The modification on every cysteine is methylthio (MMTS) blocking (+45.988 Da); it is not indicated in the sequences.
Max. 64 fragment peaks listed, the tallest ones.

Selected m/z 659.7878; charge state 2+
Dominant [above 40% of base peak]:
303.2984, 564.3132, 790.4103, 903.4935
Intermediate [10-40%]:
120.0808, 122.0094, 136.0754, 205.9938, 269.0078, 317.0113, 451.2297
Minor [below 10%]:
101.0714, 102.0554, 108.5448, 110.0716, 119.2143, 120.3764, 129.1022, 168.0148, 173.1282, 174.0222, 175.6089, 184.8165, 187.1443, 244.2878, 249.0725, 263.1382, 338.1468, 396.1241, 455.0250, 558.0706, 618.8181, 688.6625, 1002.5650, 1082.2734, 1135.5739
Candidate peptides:
1. AHEILPELVCC | confident, 99%
Modified residues: only the fixed ones; Elemental formula: C55H91N13O16S4; Error: +1.6 ppm; Intensity explained: 44%; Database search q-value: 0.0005; Cleavage: one end was not made by the enzyme; Order not fixed by the main ion series: A1-E3, P6-E7
Peak labels:
b8	903.4935
b5	564.3132
b7	790.4103
y2	317.0113
b4	451.2297
b3	338.1468
b9	1002.5650
imm(E)	102.0554
VC internal	249.0725
y1	168.0148
imm(H)	110.0716

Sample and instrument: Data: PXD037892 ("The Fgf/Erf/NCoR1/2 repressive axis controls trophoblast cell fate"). The biological material was derived from Mus musculus. The sample: strain: TSGFP trophoblast stem cell line; material: trophoblast stem cells; genotype: Tbl1x-3xFlag overexpression; treatment: PD0325901; dose: 3 µM; extract: anti-FLAG co-immunoprecipitation of nuclear extract, on-bead digest; method: Q Exactive HF. The peptides result from digestion with trypsin. Ions fragmented via HCD.